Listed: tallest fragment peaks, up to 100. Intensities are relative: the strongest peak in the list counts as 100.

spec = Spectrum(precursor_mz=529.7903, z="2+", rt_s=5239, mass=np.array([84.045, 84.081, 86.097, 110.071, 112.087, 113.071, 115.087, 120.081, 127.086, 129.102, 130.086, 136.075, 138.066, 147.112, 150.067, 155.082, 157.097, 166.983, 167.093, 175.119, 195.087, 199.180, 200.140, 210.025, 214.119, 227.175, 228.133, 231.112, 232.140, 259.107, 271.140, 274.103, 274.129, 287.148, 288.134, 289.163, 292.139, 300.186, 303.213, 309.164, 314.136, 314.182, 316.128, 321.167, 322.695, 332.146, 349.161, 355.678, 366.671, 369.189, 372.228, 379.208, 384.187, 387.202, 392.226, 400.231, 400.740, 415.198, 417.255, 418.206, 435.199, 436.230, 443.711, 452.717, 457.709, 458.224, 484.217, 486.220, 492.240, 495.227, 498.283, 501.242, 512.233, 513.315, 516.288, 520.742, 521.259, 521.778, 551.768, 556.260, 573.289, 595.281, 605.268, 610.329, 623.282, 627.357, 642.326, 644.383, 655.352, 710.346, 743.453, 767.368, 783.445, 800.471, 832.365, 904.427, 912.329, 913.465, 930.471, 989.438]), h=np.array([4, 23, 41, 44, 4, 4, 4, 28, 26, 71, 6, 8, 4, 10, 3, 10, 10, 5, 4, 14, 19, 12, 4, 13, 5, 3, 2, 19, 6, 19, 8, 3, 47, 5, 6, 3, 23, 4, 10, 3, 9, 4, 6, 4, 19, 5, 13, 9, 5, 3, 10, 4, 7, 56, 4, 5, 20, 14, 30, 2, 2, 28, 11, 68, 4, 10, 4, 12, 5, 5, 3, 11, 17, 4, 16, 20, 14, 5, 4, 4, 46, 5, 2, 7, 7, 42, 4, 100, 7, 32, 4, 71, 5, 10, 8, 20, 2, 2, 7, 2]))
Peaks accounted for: {"147.112": "y1 +K", "303.213": "y2 +R", "417.255": "y3 +N", "644.383": "y5 +NL", "322.695": "y5 2+", "743.453": "y6 +V", "372.228": "y6 2+", "800.471": "y7 +G", "400.740": "y7 2+", "259.107": "b2 +(pyro)-QF", "316.128": "b3 +G", "415.198": "b4 +V", "642.326": "b6 +NL", "129.102": "y1-H2O", "130.086": "y1-NH3", "400.231": "y3-NH3", "513.315": "y4-NH3", "627.357": "y5-NH3", "314.182": "y5-NH3 2+", "783.445": "y7-NH3", "392.226": "y7-NH3 2+", "84.045": "a1", "231.112": "a2", "288.134": "a3", "387.202": "a4", "271.140": "int GVN", "418.206": "int FGVN", "84.081": "immonium K-NH3", "86.097": "immonium L/I", "112.087": "immonium R-NH3", "120.081": "immonium F"}
Assignment: (pyro)-QFGVNLNRK (secure)
Mods: cyclisation to pyroglutamate on the N-terminus
Molecular formula: C47H75N15O13
Backbone bonds with an ion: 6 of 8
Taxon: Drosophila melanogaster
Precursor neutral mass: 1057.566 Da
Probably mixed in: GPHGHHGFGR [z=2] - b2 155.082, y1 175.119, y2 232.140, b3 292.139, b4 349.161, y3 379.208, y4 436.230, b5 486.220, y5 573.289, b6 623.282, y6 710.346, y7 767.368, y8 904.427

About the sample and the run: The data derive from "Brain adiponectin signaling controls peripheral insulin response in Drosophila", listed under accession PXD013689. Origin (species): Drosophila melanogaster. Sample conditions: material: whole larvae lysate; extract: anti-Myc immunoprecipitation. Enzymatic digestion was performed using trypsin. Instrument: Q Exactive.